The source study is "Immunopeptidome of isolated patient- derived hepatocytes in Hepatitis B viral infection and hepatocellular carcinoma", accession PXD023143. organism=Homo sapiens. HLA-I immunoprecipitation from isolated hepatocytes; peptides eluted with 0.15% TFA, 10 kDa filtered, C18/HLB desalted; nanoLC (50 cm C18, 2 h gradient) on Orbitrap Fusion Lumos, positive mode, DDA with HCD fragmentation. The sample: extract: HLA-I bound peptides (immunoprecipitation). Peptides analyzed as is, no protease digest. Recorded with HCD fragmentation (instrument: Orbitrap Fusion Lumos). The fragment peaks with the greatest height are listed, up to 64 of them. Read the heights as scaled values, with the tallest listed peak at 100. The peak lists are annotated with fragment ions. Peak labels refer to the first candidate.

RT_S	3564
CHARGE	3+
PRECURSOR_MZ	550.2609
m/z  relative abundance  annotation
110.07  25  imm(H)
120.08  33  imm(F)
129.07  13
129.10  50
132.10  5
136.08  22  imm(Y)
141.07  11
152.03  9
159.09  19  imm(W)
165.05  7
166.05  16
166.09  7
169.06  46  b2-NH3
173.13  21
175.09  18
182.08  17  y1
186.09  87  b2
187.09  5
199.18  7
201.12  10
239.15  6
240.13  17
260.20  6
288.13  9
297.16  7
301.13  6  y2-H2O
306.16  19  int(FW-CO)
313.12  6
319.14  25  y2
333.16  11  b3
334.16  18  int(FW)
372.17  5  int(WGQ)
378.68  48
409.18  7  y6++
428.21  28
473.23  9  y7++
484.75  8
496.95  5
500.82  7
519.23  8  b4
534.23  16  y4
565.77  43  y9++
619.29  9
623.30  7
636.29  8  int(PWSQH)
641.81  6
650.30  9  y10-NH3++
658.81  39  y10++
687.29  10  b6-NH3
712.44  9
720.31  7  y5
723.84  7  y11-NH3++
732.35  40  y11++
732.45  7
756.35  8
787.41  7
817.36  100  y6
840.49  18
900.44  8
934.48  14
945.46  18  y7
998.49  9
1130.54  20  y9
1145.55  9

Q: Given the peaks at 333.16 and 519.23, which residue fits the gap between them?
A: A residue mass of 186.08, that of tryptophan (W), matches the observed gap of 186.07.

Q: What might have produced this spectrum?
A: GQFWGQKPWSQHY
How sure: almost certain, 99%